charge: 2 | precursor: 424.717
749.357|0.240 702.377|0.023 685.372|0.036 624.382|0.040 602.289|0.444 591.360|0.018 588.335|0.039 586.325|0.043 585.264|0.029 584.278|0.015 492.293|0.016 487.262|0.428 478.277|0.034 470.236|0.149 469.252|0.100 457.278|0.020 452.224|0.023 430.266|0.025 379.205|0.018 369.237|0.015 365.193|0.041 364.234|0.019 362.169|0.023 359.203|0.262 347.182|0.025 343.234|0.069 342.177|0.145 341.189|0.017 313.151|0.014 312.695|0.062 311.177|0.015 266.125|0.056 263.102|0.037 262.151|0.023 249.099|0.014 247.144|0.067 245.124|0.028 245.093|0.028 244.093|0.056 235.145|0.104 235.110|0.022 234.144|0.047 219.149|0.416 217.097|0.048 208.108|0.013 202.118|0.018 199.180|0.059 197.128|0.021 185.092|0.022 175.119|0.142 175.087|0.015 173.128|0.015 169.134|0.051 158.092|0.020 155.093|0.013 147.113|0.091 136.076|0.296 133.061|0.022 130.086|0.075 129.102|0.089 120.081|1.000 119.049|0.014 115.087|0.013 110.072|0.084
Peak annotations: y1 175.119, y2 262.151, y3 359.203, y4 487.262, y5 602.289, y6 749.357, b2 247.144, b3 362.169, y1-NH3 158.092, y2-NH3 245.124, y3-H2O 341.189, y3-NH3 342.177, y4-H2O 469.252, y4-NH3 470.236, y5-H2O 584.278, y5-NH3 585.264, a2 219.149, int PS 185.092, int DQ 244.093, int FD 263.102, int QPS 313.151, Imm-F 120.081
Top hit: VFDQPSR
How sure: confident, 99%
Monoisotopic mass: 847.4188 Da
Cleavages seen: 6 of 6
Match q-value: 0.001

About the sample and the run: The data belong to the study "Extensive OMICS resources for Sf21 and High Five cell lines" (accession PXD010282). Species listed for the study: Spodoptera frugiperda and Trichoplusia ni. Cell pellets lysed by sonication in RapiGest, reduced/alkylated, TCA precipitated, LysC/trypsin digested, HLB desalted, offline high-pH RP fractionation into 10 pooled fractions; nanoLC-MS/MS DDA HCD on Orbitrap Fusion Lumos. The sample: strain: Sf21; material: cells; extract: tryptic peptides, high pH reversed-phase prefractionated; method: MaxQuant Andromeda peak list, HCD FTMS. Peptides were produced with trypsin as the protease. Charge deconvolution was applied to those fragments whose charge was readable.